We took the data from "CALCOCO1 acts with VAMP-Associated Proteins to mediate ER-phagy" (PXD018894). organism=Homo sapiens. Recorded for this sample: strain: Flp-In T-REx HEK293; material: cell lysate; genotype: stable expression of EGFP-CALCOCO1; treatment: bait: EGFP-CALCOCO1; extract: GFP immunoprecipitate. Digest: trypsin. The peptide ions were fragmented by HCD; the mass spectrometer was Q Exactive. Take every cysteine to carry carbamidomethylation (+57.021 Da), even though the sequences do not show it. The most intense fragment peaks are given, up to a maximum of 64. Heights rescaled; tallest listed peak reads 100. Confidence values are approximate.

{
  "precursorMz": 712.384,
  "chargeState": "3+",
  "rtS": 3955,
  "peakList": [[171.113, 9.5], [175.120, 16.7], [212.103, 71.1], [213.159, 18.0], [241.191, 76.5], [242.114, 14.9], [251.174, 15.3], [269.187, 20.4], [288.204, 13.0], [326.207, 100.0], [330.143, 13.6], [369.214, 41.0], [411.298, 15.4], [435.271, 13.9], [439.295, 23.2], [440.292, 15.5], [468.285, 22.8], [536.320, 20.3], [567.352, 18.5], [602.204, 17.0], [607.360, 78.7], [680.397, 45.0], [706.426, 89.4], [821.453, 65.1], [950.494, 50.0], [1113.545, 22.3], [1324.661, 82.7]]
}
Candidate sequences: {"[Acetyl]-LIGLSATLPNYEDVATFLR": "90%"}
Modified residues: acetylation on the N-terminus; Chemical formula: C98H155N23O30; Calculated monoisotopic mass: 2134.1310 Da; Cleavages seen: 13 of 18; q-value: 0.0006; From protein: U5 small nuclear ribonucleoprotein 200 kDa helicase (SNRNP200, O75643); Precursor neutral mass: 2134.130 Da; Order not shown by the fragments: L1-I2, S5-L8, P9-N10
Peaks accounted for:
326.207  b3
706.426  y6
1324.661  y11
607.360  y5
241.191  a2
212.103  int. PN
821.453  y7
950.494  y8
680.397  b7-H2O
439.295  b4
1113.545  y9
269.187  b2
536.320  y4
175.120  y1
411.298  a4
251.174  b2-H2O
435.271  y3
288.204  y2
171.113  int. IG